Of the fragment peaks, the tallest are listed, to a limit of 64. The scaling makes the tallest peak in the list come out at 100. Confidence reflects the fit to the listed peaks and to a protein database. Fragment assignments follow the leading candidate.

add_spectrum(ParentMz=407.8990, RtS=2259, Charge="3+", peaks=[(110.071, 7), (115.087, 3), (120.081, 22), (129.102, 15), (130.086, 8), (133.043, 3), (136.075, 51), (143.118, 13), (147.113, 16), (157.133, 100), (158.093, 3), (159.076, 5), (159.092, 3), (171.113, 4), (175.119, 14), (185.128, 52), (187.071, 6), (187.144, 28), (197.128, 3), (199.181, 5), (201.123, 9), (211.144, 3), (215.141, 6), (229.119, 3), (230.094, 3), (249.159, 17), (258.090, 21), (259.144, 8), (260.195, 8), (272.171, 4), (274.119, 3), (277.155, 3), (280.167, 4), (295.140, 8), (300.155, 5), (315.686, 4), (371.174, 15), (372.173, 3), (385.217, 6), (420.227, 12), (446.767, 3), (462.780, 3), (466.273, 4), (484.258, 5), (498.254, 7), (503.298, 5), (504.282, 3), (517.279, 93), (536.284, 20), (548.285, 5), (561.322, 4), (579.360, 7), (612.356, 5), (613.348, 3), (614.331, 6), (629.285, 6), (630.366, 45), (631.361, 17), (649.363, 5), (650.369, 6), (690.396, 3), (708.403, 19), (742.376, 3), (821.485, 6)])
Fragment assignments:
129.102: y1-H2O
130.086: y1-NH3
136.075: immonium Y
147.113: y1
187.144: a2
197.128: b2-H2O
215.141: b2
446.767: y7^2+
466.273: y3
504.282: y8^2+
579.360: y4
690.396: y5-H2O
708.403: y5
821.485: y6
Potential peptides: {"TLDAIELYRK": "high, 99%"}
Elemental formula: C55H92N14O17; Matched intensity: 22%; Observed mass: 1220.675 Da; Residues the ladder does not order: T1-L2, Y8-R9

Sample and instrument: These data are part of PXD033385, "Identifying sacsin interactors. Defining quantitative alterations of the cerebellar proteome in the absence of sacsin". Species in the dataset: Homo sapiens and Mus musculus. The digestion used trypsin. These are HCD spectra.